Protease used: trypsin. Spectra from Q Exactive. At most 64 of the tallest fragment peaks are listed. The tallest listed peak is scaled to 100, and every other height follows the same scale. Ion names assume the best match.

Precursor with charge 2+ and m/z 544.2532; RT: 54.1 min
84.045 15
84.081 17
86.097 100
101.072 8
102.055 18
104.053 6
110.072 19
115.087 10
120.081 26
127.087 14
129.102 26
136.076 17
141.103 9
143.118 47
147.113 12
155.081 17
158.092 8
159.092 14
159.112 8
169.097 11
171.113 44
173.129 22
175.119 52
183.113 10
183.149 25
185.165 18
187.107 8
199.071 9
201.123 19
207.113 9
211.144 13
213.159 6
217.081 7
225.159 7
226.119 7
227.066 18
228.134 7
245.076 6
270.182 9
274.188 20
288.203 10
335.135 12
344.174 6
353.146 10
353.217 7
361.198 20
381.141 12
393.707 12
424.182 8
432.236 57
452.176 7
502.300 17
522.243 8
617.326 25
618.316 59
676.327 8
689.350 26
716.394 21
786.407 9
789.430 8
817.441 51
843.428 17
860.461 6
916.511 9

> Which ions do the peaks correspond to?
- y1 +R, 175.119
- y2 +W, 361.198
- y3 +A, 432.236
- y4 +W, 618.316
- y5 +A, 689.350
- y6 +P, 786.407
- y6++, 393.707
- y7 +G, 843.428
- b2 +ED, 245.076
- y1-NH3, 158.092
- y2-NH3, 344.174
- b2-H2O, 227.066
- b4-H2O, 381.141
- b5-H2O, 452.176
- a1, 102.055
- a2, 217.081
- internal-GPA, 226.119
- immonium E-H2O, 84.045
- immonium W, 159.092

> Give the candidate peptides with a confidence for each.
EDGPAWAWR
Probability: 0.99

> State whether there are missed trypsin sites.
No.

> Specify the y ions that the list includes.
y1, y2, y3, y4, y5, y6 and y7.

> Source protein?
Glycosyl transferase family 51 domain-containing protein (MXAN_0754, Q1DEA3), residues 99 to 107.